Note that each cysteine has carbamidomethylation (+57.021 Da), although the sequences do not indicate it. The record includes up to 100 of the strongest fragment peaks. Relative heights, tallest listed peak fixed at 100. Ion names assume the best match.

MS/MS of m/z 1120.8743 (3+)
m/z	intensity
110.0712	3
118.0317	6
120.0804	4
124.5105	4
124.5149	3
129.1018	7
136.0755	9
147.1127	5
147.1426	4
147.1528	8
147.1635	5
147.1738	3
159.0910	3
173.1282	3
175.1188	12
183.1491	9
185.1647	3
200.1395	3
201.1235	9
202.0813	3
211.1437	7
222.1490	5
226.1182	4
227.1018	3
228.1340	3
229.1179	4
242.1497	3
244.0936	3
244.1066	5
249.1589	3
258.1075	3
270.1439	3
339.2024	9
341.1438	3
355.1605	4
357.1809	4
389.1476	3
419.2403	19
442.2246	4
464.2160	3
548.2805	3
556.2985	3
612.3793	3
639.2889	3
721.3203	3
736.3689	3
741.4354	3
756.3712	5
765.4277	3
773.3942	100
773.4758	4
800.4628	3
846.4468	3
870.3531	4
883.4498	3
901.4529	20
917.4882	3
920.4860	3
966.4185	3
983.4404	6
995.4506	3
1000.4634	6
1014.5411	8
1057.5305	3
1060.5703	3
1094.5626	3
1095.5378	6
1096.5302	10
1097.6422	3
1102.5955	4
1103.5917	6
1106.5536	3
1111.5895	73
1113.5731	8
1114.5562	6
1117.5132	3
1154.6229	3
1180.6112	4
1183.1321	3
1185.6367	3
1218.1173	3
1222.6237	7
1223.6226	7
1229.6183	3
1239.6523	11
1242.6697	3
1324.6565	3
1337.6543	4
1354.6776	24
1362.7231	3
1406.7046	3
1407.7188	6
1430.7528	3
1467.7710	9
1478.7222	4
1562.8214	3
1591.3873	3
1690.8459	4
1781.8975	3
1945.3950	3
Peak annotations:
| m/z | ion |
|---|---|
| 175.1188 | y1 |
| 419.2403 | y3 |
| 548.2805 | y4 |
| 773.3942 | y6 |
| 901.4529 | y7 |
| 1014.5411 | y8 |
| 1111.5895 | y9 |
| 556.2985 | y9++ |
| 1239.6523 | y10 |
| 1354.6776 | y11 |
| 1467.7710 | y12 |
| 244.1066 | b2 |
| 1000.4634 | b8 |
| 756.3712 | y6-NH3 |
| 883.4498 | y7-H2O |
| 442.2246 | y7-H2O++ |
| 1094.5626 | y9-NH3 |
| 1222.6237 | y10-NH3 |
| 1337.6543 | y11-NH3 |
| 870.3531 | b7-NH3 |
| 983.4404 | b8-NH3 |
| 1095.5378 | b9-H2O |
| 1096.5302 | b9-NH3 |
| 173.1282 | internal IS-CO |
| 183.1491 | internal PI-CO |
| 200.1395 | internal NL-CO |
| 201.1235 | internal IS |
| 202.0813 | internal SN |
| 211.1437 | internal PI |
| 226.1182 | internal QP |
| 227.1018 | internal EP |
| 228.1340 | internal NL |
| 229.1179 | internal ID |
| 242.1497 | internal IQ |
| 244.0936 | internal DQ |
| 258.1075 | internal QE |
| 339.2024 | internal QPI |
| 341.1438 | internal DQP |
| 355.1605 | internal PQE |
| 120.0804 | imm. F |
| 136.0755 | imm. Y |
| 159.0910 | imm. W |
| 1223.6226 | y10-NH3 iso1 |
Candidates:
1. GWTQWNNLISSNQNSYIDQPIQPQEPFR (high)
Modifications: none; Calculated mass: 3359.5960 Da; Precursor error: +1.5 ppm; Intensity explained: 68%; Protein match: Post-transcriptional regulator MKT1 (MKT1, P40850); Protein positions: 133-160; Protein's organism: Saccharomyces cerevisiae; Residues the ladder does not order: G1-W2, T3-L8, I9-Y16, P23-Q24, P26-F27

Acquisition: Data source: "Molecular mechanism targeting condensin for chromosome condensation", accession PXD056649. The sample is from Saccharomyces cerevisiae. Sample details: material: recombinant full-length Sgo1 with condensin holo-complex; treatment: BS3 crosslinking; extract: gel band, GluC then trypsin digest. Proteins were cut into peptides with trypsin. The instrument in this experiment was Orbitrap Fusion Lumos.